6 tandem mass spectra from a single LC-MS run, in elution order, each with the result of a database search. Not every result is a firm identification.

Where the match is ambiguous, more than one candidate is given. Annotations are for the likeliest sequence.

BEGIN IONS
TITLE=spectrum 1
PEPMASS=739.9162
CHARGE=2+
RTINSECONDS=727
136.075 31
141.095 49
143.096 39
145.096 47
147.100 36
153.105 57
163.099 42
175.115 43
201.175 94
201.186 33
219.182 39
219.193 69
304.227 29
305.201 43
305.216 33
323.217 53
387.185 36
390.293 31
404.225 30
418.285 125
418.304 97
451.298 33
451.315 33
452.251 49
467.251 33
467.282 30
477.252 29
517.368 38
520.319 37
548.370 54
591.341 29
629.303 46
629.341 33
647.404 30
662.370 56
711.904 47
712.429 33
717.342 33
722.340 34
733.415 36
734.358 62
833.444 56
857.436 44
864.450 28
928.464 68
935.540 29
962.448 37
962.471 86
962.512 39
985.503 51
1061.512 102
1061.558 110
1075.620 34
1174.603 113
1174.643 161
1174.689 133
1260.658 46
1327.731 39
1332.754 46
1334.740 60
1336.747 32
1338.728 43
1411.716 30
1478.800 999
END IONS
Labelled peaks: y9 at 1061.512, b1 at 418.304, b2 at 517.368, y8 at 962.448, y3 at 404.225
Sequences that fit:
1. (+304.21)-LVEVNSETQR | 30%

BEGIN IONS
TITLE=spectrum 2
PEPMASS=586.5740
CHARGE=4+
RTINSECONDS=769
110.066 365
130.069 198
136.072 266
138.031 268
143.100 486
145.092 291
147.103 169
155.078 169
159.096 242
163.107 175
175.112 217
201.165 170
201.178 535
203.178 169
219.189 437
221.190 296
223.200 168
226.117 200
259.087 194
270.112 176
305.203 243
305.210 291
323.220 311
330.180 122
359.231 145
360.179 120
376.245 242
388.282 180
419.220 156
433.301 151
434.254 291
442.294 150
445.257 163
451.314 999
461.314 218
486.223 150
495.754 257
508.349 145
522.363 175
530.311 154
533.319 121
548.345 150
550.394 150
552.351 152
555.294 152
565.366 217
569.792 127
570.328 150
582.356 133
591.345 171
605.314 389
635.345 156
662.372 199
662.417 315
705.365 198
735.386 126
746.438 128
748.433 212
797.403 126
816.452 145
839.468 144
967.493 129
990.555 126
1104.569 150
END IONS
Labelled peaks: y1 at 451.314, y3 at 662.417, b7(2+) at 495.754, b1 at 461.314, y2 at 565.366, y2-NH3 at 548.345, y4-NH3 at 746.438
Sequences that fit:
1. (+304.21)-RPGC(+57.02)GTGFALASTTPNK(+304.21) | 50%

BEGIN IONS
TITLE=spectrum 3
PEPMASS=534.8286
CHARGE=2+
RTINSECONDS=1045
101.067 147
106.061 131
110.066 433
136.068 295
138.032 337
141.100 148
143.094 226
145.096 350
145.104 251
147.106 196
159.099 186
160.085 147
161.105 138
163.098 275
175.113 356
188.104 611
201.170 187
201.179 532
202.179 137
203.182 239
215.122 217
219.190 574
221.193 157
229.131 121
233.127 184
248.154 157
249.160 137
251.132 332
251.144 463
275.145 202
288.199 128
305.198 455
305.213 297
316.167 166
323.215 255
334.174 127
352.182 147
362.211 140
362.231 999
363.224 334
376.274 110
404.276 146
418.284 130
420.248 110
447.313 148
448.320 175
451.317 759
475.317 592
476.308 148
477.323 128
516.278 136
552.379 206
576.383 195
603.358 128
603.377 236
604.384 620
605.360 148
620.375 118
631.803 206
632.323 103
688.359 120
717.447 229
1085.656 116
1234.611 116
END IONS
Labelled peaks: no assignments
Sequences that fit: not identified

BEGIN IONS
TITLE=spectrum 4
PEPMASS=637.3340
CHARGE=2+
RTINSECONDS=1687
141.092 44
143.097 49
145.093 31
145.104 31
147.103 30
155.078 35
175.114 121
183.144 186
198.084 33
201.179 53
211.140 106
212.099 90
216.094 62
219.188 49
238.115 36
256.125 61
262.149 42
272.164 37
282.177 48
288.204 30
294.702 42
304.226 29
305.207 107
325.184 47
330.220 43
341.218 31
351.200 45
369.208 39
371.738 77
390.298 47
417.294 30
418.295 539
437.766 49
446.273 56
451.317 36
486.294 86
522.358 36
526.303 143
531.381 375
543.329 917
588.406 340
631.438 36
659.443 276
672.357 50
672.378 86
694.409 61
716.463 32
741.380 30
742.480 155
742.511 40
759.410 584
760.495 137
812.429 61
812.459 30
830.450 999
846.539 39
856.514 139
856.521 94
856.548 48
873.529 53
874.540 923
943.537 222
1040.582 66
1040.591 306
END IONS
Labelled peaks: no assignments
Sequences that fit: no reliable match

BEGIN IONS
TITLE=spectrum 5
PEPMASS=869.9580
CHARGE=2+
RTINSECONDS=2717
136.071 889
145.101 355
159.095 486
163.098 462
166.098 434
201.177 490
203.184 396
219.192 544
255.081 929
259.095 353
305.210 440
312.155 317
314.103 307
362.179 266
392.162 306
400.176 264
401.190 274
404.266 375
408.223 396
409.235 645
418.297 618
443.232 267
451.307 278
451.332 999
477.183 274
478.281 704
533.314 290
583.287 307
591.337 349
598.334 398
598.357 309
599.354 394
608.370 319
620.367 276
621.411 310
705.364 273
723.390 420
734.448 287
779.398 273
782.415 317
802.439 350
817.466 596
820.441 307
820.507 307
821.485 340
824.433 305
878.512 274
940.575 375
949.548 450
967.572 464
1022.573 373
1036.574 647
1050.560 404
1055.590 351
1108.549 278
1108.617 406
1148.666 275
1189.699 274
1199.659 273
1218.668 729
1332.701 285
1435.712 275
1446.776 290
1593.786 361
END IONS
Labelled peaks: no assignments
Sequences that fit: no reliable match

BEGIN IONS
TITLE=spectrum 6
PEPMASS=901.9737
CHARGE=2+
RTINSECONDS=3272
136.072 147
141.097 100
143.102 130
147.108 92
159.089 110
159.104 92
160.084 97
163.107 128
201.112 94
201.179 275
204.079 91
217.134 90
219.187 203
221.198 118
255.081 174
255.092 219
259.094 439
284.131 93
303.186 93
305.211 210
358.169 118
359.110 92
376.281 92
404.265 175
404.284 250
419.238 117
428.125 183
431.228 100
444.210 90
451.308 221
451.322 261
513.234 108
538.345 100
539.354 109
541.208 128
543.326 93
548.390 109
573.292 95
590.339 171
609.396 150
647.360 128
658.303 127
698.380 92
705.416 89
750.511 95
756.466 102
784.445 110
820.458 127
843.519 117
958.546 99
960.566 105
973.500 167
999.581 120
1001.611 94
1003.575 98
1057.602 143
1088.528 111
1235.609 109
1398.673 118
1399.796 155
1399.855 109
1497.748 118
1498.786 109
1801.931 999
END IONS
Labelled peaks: no assignments
Sequences that fit: no reliable match

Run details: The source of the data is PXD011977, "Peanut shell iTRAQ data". Sample source (organism): Arachis hypogaea. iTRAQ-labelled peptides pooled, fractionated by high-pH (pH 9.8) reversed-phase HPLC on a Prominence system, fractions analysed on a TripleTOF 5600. Sample details: run type: fraction series; material: shell; extract: high-pH reversed-phase peptide fraction; itraq channels: mixed treatment conditions. The proteins were cleaved with trypsin. The instrument used was TripleTOF 5600.